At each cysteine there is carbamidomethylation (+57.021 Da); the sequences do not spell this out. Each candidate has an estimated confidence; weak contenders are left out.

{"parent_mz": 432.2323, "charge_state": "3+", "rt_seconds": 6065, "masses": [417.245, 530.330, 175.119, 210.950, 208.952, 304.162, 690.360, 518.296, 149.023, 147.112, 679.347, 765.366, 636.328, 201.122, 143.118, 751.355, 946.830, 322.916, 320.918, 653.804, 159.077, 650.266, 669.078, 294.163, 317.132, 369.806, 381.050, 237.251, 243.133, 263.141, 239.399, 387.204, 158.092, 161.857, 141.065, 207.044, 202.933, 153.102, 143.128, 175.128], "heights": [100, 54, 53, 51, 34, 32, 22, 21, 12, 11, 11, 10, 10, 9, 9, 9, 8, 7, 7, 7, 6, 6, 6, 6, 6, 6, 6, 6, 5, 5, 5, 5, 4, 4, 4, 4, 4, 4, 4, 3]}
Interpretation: KFEISCLLER
Match probability: 0.99
Formula: C57H95N15O17S; Bonds covered: 6 of 9; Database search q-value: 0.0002; Order not fixed by the main ion series: K1-I4
Peak labels:
| m/z | ion |
|---|---|
| 175.12 | y1 |
| 304.16 | y2 |
| 417.25 | y3 |
| 530.33 | y4 |
| 690.36 | y5 |
| 518.30 | b4 |
| 765.37 | b6 |
| 158.09 | y1-17 |
| 387.20 | b3-18 |
| 294.16 | b5-18(2+) |
| 201.12 | internal-IS |
| 243.13 | internal-EI |

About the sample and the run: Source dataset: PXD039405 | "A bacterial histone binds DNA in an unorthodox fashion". Recorded for this sample: organism: Bdellovibrio bacteriovorus; material: cells; extract: whole cell extract; method: Q Exactive, HCD, 120 min gradient. Enzyme used for proteolysis: trypsin. How were the ions fragmented? By HCD.